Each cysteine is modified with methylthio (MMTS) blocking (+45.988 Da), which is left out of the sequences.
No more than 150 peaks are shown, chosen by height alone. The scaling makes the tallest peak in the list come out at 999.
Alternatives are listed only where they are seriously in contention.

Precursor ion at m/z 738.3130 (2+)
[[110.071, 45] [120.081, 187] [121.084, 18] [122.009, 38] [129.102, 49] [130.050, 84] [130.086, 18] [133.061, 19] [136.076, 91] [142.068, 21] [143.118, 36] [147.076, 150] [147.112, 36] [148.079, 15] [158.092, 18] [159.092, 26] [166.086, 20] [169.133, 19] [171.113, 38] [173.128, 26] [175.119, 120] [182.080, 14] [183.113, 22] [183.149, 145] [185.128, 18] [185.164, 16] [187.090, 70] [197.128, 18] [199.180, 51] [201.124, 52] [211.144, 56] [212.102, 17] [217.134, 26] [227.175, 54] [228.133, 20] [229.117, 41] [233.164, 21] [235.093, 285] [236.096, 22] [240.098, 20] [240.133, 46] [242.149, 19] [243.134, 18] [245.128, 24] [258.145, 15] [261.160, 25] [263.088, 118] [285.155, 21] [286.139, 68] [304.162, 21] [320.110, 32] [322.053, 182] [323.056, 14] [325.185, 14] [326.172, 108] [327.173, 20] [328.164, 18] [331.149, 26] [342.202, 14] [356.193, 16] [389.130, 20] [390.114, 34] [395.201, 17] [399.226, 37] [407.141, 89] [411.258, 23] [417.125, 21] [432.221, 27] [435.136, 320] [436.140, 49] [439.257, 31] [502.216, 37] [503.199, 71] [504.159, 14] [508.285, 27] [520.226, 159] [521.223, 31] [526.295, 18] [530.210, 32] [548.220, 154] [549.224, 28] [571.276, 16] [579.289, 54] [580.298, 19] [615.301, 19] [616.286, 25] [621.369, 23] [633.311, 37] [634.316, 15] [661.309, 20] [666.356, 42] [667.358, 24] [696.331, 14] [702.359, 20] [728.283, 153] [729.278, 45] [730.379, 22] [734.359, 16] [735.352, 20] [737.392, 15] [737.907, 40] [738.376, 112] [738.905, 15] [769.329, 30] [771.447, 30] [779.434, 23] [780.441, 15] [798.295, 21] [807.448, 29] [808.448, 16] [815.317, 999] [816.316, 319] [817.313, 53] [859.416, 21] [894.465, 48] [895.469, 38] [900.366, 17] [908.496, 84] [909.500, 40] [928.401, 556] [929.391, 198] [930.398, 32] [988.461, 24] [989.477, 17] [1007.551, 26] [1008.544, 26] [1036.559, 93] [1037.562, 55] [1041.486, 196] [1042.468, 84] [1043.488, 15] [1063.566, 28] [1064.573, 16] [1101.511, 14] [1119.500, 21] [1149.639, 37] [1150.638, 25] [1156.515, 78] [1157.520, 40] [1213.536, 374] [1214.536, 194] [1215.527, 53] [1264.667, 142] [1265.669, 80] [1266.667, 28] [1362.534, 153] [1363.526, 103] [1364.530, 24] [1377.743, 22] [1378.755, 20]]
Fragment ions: 175.119 = y1, 304.162 = y2, 432.221 = y3, 579.289 = y4, 728.283 = y5, 815.317 = y6, 928.401 = y7, 1041.486 = y8, 1156.515 = y9, 1213.536 = y10, 1362.534 = y11, 263.088 = b2, 320.110 = b3, 435.136 = b4, 548.220 = b5, 661.309 = b6, 158.092 = y1-NH3, 798.295 = y6-NH3, 417.125 = b4-H2O, 530.210 = b5-H2O, 235.093 = a2, 407.141 = a4, 520.226 = a5, 633.311 = a6, 173.128 = int(IS-CO), 183.113 = int(IS-H2O), 199.180 = int(LI-CO), 201.124 = int(IS), 227.175 = int(LI), 229.117 = int(DL), 286.139 = int(GDL), 322.053 = int(CGD), 342.202 = int(DLI), 399.226 = int(GDLI), 120.081 = Imm-F, 121.084 = Imm-F M+1, 236.096 = a2 M+1, 323.056 = int(CGD) M+1, 436.140 = b4 M+1, 549.224 = b5 M+1, 634.316 = a6 M+1, 816.316 = y6 M+1, 817.313 = y6 M+2, 1157.520 = y9 M+1, 1214.536 = y10 M+1, 1363.526 = y11 M+1, 1364.530 = y11 M+2
Suggested sequence: LCGDLISCFQER (near certain)
Modifications: only the fixed ones; Elemental formula: C60H98N16O19S4; Monoisotopic mass: 1474.6077 Da; Precursor mass error: +2.5 ppm; Matched intensity: 60%; Bonds covered: 11 of 11; Protein match: Protein kinase C and casein kinase substrate in neurons 3 (Pacsin3, A0A8I6AS02); Neutral mass: 1474.611 Da; Residues whose order the peaks leave open: none
Further peaks fit a co-eluting peptide: LNQQFVPFTQLDLSYLQR [z=3] - 228.133 = b2, 356.193 = b3, 666.356 = y5, 894.465 = y7, 1007.551 = y8

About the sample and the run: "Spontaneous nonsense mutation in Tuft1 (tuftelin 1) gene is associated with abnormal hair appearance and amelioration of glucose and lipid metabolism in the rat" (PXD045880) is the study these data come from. The sample comes from Rattus norvegicus. The study asks how a spontaneous nonsense mutation in the Tuft1 gene, found in the BXH6 recombinant inbred rat strain, affects glucose and lipid metabolism. Liver proteomes of four wild-type and four Tuft1 mutant BXH6 rats were compared by label-free DDA proteomics. Digest: trypsin. Data were collected with HCD fragmentation on Orbitrap Exploris 480.